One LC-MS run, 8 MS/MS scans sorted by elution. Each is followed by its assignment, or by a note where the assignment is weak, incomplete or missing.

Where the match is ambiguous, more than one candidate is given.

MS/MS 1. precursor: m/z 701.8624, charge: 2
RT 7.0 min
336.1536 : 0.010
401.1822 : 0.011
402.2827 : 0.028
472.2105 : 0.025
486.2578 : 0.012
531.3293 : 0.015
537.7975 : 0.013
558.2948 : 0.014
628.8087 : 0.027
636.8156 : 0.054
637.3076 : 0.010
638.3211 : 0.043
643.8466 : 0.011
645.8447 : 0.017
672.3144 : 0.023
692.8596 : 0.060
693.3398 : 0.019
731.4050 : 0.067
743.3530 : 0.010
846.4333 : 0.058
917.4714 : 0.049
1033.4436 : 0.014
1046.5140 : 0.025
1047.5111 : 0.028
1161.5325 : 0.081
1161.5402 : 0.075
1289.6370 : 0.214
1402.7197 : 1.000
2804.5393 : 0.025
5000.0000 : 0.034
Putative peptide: IKDEADAEEVRK, 99%
Precursor error: +0.2 ppm
Peak identities: y3 = 402.28, b4 = 486.26, y4 = 531.33, b11 2+ = 628.81, b6 = 672.31, prec-H2O 2+ = 692.86, y6 = 731.41, b7 = 743.35, y7 = 846.43, y8 = 917.47, y9 = 1046.51, y9 13C = 1047.51, y10 = 1161.54, y11 = 1289.64, prec = 1402.72

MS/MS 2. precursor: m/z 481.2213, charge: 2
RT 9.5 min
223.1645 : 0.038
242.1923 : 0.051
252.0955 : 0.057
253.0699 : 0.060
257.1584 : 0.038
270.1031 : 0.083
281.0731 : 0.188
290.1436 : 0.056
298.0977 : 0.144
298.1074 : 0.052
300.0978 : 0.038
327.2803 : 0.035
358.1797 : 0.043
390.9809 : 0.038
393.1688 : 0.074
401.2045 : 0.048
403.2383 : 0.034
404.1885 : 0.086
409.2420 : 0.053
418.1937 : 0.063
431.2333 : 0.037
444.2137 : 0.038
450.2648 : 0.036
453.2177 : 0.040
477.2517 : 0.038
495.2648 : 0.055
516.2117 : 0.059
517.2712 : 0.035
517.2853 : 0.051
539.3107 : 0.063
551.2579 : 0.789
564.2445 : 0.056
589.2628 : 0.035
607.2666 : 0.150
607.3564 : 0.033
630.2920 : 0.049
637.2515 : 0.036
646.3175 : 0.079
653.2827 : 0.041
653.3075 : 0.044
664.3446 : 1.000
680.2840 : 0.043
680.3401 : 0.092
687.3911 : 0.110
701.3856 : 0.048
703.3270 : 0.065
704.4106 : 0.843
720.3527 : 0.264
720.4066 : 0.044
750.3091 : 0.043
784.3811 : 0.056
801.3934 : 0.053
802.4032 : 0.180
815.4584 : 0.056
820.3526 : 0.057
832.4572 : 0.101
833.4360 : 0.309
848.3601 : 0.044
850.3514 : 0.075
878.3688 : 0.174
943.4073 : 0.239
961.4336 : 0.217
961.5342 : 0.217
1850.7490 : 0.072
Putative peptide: C(cam)HLFNDR, 90%
Precursor error: +4.6 ppm
Peak identities: a2 = 270.10, y2 = 290.14, b2 = 298.10, b3-H2O = 393.17, y6 2+ = 401.20, y3 = 404.19, y4 = 551.26, y5 = 664.34, y6-NH3 = 784.38, y6 = 801.39, prec = 961.43

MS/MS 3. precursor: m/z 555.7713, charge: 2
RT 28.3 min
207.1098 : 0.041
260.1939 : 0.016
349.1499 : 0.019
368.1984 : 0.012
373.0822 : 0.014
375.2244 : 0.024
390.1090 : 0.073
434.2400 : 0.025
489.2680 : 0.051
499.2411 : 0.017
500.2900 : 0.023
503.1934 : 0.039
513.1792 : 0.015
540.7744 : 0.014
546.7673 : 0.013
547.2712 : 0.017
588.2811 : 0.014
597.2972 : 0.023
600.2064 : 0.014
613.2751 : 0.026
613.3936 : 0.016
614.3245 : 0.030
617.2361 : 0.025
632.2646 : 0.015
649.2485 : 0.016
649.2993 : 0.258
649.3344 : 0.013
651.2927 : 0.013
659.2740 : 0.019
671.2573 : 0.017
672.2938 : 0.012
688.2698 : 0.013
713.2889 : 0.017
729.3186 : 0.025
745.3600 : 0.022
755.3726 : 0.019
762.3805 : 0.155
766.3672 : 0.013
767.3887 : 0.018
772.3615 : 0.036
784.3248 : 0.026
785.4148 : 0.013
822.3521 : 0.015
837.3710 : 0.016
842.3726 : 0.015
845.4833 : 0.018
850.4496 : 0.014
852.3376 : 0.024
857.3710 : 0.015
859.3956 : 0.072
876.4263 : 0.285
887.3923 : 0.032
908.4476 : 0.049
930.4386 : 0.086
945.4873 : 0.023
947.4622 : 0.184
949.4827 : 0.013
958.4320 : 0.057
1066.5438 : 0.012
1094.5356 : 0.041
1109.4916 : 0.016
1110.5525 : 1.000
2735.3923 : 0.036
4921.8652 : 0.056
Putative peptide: YANIC(cam)NDLK, 99%
Precursor error: +9.4 ppm
Peak identities: a2 = 207.11, y2 = 260.19, b3 = 349.15, y3 = 375.22, int C(cam)ND = 390.11, y4 = 489.27, int IC(cam)ND = 503.19, prec-H2O 2+ = 546.77, y5-NH3 = 632.26, y5 = 649.30, y6-NH3 = 745.36, y6 = 762.38, y7-NH3 = 859.40, y7 = 876.43, y8-NH3 = 930.44, y8 = 947.46

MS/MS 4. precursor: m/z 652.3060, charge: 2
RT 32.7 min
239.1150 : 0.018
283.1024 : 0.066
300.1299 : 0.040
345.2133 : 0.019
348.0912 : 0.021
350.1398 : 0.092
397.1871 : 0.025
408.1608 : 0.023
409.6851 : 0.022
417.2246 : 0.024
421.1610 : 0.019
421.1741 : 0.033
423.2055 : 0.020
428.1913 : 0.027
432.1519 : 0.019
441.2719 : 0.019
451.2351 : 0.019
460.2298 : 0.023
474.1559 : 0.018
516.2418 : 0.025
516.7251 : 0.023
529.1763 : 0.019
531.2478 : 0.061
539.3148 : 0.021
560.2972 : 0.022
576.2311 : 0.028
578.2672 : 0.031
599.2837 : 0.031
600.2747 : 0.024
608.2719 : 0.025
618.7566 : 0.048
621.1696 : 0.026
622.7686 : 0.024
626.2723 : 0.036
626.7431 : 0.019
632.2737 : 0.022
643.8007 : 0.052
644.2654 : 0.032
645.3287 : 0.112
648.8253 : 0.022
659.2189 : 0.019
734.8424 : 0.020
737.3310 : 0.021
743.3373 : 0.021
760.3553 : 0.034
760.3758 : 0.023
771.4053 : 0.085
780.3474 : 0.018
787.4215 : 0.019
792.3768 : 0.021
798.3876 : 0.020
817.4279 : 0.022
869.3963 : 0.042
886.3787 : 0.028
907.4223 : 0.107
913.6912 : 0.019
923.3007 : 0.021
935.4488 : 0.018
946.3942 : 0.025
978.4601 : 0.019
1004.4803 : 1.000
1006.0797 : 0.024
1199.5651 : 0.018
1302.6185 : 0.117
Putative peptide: NGQPFDIDNQR, 75%
Peak identities: b3-NH3 = 283.10, b3 = 300.13, b4 = 397.19, y3 = 417.22, prec-NH3 2+ = 643.80, y5 = 645.33, y6-NH3 = 743.34, y6 = 760.36, y7 = 907.42, y8 = 1004.48

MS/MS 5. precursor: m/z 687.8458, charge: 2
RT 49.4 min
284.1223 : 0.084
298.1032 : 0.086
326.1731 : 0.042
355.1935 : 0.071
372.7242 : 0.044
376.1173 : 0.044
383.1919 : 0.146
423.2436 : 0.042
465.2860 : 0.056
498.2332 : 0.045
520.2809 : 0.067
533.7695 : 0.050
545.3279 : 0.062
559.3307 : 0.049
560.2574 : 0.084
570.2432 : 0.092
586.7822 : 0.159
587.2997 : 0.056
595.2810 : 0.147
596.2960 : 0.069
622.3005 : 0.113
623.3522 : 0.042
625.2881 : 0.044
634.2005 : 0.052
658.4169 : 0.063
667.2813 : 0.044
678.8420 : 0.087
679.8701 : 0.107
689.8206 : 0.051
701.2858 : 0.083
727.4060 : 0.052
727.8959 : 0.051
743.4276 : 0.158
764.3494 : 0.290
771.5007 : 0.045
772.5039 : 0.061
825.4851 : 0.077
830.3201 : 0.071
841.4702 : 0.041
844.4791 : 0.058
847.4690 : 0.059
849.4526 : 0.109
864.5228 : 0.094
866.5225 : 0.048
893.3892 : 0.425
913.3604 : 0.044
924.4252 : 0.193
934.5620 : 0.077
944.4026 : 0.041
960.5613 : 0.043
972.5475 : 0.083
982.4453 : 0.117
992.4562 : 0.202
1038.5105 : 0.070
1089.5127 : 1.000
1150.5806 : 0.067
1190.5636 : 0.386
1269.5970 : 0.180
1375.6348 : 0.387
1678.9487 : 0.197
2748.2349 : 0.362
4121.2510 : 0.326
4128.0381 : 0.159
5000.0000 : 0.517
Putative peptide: LATPVEEDMELK, 98%
Precursor error: +1.6 ppm
Peak identities: int PVE = 326.17, int EDM = 376.12, y4 = 520.28, int PVEED = 570.24, y10-H2O 2+ = 586.78, y11-H2O 2+ = 622.30, prec-H2O 2+ = 678.84, int PVEEDM = 701.29, y6 = 764.35, y7 = 893.39, y8 = 992.46, y9 = 1089.51, y10 = 1190.56

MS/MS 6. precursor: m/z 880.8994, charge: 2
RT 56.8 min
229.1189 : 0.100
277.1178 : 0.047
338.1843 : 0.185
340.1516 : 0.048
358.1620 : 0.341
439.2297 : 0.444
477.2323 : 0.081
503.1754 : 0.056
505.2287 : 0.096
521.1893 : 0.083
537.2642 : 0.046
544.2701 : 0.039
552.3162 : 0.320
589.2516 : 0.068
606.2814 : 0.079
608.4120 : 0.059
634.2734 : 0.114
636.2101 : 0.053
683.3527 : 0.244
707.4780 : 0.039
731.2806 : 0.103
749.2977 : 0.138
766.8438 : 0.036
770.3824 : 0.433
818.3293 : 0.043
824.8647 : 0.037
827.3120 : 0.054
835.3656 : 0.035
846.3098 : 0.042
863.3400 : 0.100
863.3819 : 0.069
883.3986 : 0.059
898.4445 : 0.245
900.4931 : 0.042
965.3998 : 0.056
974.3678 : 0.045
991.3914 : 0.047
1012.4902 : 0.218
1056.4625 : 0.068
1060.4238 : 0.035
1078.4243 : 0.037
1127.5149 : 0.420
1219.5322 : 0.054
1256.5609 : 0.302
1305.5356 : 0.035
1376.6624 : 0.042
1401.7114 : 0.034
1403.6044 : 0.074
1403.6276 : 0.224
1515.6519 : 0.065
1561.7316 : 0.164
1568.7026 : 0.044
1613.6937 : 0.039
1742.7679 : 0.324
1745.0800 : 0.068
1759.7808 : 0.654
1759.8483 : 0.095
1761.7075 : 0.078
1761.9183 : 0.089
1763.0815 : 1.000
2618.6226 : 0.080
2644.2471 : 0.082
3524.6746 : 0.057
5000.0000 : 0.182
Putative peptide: LDEFEDNQSMLTYR, 99%
Precursor error: +6.8 ppm
Peak identities: b2 = 229.12, int EF = 277.12, y2 = 338.18, b3-H2O = 340.15, b3 = 358.16, y3 = 439.23, a4 = 477.23, b4 = 505.23, int DEFE = 521.19, y4 = 552.32, a5 = 606.28, b5 = 634.27, y5 = 683.35, b6-H2O = 731.28, b6 = 749.30, y12 2+ = 766.84, y6 = 770.38, b7-NH3 = 846.31, b7 = 863.34, y7 = 898.44, b8-NH3 = 974.37, b8 = 991.39, y8 = 1012.49, b9-H2O = 1060.42, b9 = 1078.42, y9 = 1127.51, y10 = 1256.56, b11-NH3 = 1305.54, y11 = 1403.63, y12-NH3 = 1515.65

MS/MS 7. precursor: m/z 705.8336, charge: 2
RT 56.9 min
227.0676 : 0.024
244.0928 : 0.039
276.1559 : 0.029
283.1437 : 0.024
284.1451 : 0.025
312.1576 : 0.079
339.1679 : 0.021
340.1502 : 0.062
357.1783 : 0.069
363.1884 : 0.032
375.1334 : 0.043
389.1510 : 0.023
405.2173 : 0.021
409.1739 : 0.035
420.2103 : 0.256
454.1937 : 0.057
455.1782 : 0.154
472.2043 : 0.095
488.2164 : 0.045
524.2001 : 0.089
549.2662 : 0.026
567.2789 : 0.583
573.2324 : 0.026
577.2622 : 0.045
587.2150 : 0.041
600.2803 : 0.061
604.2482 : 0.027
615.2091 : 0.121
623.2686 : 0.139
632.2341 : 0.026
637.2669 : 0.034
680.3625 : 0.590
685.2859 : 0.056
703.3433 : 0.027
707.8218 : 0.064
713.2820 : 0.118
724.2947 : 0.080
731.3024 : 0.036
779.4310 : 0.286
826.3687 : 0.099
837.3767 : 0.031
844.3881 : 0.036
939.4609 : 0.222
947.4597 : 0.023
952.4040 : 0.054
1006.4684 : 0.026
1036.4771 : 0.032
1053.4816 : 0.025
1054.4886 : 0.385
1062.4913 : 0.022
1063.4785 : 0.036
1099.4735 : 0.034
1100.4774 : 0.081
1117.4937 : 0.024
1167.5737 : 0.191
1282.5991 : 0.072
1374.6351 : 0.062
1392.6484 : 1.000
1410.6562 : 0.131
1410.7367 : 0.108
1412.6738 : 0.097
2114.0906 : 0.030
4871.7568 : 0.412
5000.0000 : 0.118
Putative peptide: QDVDC(cam)IIFGSEK, 99%
Precursor error: +2.1 ppm
Peak identities: b2-NH3 = 227.07, b2 = 244.09, y2 = 276.16, y3 = 363.19, int VDC(cam) = 375.13, int DC(cam)I = 389.15, int IFGS = 405.22, y4 = 420.21, int VDC(cam)I = 488.22, y5-H2O = 549.27, y5 = 567.28, y6 = 680.36, b6 = 731.30, b7 = 844.39, b10-H2O = 1117.49, y10 = 1167.57, y11 = 1282.60, prec = 1410.66

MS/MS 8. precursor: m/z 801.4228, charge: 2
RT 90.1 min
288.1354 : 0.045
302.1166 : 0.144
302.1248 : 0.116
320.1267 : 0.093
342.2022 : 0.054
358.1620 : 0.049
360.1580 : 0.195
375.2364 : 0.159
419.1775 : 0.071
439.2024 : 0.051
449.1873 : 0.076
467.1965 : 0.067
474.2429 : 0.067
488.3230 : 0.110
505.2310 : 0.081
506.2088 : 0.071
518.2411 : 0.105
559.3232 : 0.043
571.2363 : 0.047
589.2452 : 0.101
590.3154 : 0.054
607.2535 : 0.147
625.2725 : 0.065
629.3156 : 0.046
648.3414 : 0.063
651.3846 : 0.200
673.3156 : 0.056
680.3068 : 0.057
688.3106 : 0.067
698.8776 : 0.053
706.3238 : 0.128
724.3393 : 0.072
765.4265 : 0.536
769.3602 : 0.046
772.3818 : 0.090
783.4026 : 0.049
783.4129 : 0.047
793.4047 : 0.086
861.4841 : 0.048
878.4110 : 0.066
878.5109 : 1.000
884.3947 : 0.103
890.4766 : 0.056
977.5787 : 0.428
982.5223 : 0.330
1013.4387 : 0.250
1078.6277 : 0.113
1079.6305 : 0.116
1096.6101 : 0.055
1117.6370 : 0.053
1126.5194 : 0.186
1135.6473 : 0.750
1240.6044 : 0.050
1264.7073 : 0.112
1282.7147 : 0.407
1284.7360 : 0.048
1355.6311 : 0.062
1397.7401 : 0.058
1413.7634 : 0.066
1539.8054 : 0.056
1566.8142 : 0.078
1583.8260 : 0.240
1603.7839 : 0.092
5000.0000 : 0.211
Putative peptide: STMFGTVLNYISLR, 70% / ATM(ox)FGTVLNYISLR, 30%
Peak identities for the first candidate: b3-H2O = 302.12, b3 = 320.13, y3 = 375.24, a4 = 439.20, b4-H2O = 449.19, b4 = 467.20, y4 = 488.32, b5-H2O = 506.21, y10-H2O 2+ = 559.32, b6-H2O = 607.25, b6 = 625.27, y5 = 651.38, y12-NH3 2+ = 698.88, b7-H2O = 706.32, b7 = 724.34, y6 = 765.43, y7-NH3 = 861.48, y7 = 878.51, y8 = 977.58, y9 = 1078.63, y9 13C = 1079.63, y10-H2O = 1117.64, y10 = 1135.65, y11-H2O = 1264.71, y11 = 1282.71, y12 = 1413.76
Probably co-isolated: MLDILEDYC(cam)IWK [z=2] - b3 = 360.16, y6 = 884.39, y7 = 1013.44, y8 = 1126.52

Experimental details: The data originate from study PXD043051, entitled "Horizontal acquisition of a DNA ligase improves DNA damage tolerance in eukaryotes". The sample was prepared from Adineta vaga. The sample: material: whole animal soluble protein extract. The peptides come from proteins digested with trypsin. The experiment used timsTOF Pro as its mass spectrometer.